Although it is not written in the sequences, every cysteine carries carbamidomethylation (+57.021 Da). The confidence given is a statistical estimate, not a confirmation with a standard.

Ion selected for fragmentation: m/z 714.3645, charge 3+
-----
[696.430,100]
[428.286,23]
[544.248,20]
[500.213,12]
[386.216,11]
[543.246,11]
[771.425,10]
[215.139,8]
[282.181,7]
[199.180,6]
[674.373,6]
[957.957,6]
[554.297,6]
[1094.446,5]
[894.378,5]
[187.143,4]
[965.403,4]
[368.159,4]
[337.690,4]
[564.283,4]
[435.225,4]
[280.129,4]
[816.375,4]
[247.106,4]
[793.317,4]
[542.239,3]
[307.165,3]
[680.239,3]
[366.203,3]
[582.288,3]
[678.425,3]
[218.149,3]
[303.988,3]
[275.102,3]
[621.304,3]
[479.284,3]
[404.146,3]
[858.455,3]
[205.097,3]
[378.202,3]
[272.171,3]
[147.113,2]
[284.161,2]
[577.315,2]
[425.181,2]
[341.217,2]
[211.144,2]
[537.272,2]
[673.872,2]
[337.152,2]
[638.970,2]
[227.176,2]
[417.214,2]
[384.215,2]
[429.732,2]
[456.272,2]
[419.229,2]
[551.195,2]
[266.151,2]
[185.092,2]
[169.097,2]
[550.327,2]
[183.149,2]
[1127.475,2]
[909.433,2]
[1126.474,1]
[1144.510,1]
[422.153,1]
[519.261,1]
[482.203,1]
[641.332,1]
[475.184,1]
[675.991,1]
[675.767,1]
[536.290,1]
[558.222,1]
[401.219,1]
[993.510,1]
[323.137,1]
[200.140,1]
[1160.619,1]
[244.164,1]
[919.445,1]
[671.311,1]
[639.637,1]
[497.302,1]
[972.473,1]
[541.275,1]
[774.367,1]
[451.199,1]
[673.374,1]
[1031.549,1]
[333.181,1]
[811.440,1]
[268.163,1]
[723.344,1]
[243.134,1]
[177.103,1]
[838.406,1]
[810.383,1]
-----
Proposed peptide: LLPSVWAGSEDGASPPPAHPR
How sure: 90%
Elemental formula: C96H145N27O29 | Calculated mass: 2140.0702 Da | Error: +0.7 ppm | Bond coverage: 9 of 20 | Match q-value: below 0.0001 | Protein: Cilia- and flagella-associated protein 53 (MBD1, A0AAA9SCN9) | Taxon: Bos taurus | Precursor neutral mass: 2140.072 Da | Order not shown by the fragments: S4-V5, A7-A13, P17-H19, P20-R21
Ion assignments:
y7^2	386.216
y7	771.425
a2	199.180
y6	674.373
y19^2	957.957
y6^2	337.690
y16^2	816.375
y8	858.455
y2	272.171
y5	577.315
y19^3	638.970
b2	227.176
y8^2	429.732
y18^2	909.433
y15^2	723.344

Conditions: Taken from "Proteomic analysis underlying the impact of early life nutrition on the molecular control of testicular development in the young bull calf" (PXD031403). The sample derives from Bos taurus. Holstein bull calves were fed a high or moderate plane of nutrition for the first 12 weeks of life. Testes parenchyma proteomes were compared to see how early life nutrition affects testicular development. Experimental condition: material: testes parenchyma. The proteins were cleaved with trypsin. Spectra from Q Exactive, fragmentation method HCD.